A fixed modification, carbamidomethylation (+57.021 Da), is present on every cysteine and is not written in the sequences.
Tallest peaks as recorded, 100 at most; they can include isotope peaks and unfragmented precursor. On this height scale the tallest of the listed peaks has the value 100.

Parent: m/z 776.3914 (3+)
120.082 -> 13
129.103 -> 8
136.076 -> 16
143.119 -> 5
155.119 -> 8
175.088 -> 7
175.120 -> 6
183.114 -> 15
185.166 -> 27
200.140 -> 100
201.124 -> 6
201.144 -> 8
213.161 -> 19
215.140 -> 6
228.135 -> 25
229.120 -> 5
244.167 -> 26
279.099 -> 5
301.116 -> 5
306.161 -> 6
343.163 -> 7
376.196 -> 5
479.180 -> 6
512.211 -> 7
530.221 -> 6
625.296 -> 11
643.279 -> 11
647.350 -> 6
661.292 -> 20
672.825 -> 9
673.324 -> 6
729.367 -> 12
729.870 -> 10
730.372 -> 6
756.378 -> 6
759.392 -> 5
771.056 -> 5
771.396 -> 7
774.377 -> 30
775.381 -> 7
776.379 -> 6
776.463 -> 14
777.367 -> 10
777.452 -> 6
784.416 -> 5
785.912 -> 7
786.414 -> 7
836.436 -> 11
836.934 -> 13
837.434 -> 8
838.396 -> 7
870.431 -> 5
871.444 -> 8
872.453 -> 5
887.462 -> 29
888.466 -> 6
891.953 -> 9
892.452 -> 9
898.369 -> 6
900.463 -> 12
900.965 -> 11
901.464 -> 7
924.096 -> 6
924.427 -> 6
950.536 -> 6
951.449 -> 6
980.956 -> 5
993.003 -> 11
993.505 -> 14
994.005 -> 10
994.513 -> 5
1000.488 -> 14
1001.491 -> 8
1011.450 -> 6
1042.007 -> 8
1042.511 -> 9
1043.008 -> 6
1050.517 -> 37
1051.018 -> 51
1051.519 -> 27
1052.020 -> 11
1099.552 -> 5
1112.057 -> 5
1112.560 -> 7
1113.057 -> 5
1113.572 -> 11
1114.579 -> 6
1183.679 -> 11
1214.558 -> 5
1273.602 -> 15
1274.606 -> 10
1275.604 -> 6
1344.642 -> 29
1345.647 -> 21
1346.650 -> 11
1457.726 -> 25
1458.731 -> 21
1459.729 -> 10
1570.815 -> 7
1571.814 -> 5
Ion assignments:
immonium F	120.082
y1-H2O	129.103
a2	200.140
int ID-CO	201.124
a2 iso1	201.144
int TI	215.140
b2	228.135
int ID	229.120
y2	244.167
int DGQ	301.116
b3	343.163
y5	647.350
y11++	672.825
y11++ iso1	673.324
y12++	729.367
y12++ iso1	729.870
y12++ iso2	730.372
y6	784.416
y13++	785.912
y13++ iso1	786.414
y14++	836.436
y14++ iso1	836.934
y14++ iso2	837.434
b8	870.431
y7	871.444
y7 iso1	872.453
y15-NH3++	891.953
y15-NH3++ iso1	892.452
y15++	900.463
y15++ iso1	900.965
y15++ iso2	901.464
y17++	993.003
y17++ iso1	993.505
y17++ iso2	994.005
y17++ iso3	994.513
y8	1000.488
y8 iso1	1001.491
y18-NH3++	1042.007
y18-NH3++ iso1	1042.511
y18-NH3++ iso2	1043.008
y18++	1050.517
y18++ iso1	1051.018
y18++ iso2	1051.519
y18++ iso3	1052.020
y9	1113.572
y9 iso1	1114.579
y10	1273.602
y10 iso1	1274.606
y10 iso2	1275.604
y11	1344.642
y11 iso1	1345.647
y11 iso2	1346.650
y12	1457.726
y12 iso1	1458.731
y12 iso2	1459.729
y13	1570.815
y13 iso1	1571.814
ID: NIDGQQTIIACIESHQFQPK
Confidence in the match: secure
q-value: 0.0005; Stretches of unproven order: N1-I2, G4-Q5, Q16-Q18, P19-K20

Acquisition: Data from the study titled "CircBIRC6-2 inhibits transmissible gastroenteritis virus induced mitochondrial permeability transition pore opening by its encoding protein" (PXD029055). Material from Sus scrofa domesticus was analysed. Conditions of this sample: strain: IPEC-J2; material: cells; genotype: overexpression of Flag-BIRC6-236aa; treatment: TGEV infection; dose: 1 MOI; time: 12 h after infection; extract: anti-Flag immunoprecipitate. Digestion was done with trypsin. Spectra from Orbitrap Fusion Lumos, fragmentation method HCD.